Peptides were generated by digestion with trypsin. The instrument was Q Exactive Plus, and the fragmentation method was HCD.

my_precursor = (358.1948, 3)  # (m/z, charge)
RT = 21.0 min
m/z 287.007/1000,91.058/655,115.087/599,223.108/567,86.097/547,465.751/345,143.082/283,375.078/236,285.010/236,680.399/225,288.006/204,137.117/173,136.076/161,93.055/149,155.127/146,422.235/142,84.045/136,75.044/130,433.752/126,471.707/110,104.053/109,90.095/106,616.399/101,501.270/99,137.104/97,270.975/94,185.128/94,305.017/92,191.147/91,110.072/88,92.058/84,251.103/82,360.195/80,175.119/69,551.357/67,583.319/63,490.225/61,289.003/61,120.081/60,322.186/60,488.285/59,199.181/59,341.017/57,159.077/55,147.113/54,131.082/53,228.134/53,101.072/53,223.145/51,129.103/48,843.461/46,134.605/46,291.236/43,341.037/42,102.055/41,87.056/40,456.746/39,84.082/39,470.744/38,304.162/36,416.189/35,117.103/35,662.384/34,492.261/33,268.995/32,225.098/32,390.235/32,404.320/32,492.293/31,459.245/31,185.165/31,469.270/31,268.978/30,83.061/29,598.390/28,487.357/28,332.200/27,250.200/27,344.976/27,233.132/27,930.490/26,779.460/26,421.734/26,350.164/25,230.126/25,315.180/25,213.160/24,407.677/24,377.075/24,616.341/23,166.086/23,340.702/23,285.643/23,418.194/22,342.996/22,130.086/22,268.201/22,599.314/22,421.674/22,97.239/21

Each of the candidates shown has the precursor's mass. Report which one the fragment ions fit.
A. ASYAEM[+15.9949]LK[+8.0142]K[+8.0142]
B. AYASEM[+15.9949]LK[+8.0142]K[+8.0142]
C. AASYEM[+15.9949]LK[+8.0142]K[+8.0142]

Option: C; peptide: AASYEM[+15.9949]LK[+8.0142]K[+8.0142].

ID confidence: 99%
Assignments:
| m/z | ion |
|---|---|
| 155.127 | y1+ |
| 291.236 | y2+ |
| 404.320 | y3+ |
| 551.357 | y4+ |
| 680.399 | y5+ |
| 340.702 | y5++ |
| 843.461 | y6+ |
| 422.235 | y6++ |
| 930.490 | y7+ |
| 465.751 | y7++ |
| 501.270 | y8++ |
| 143.082 | b2+ |
| 137.117 | y1-H2O+ |
| 487.357 | y4-CH4SO+ |
| 616.399 | y5-CH4SO+ |
| 662.384 | y5-H2O+ |
| 779.460 | y6-CH4SO+ |
| 390.235 | y6-CH4SO++ |
| 433.752 | y7-CH4SO++ |
| 456.746 | y7-H2O++ |
| 469.270 | y8-CH4SO++ |
| 492.261 | y8-H2O++ |
| 115.087 | a2+ |
| 84.045 | imm. E-H2O |
| 86.097 | imm. L/I |
| 102.055 | imm. E |
| 104.053 | imm. M |
| 136.076 | imm. Y |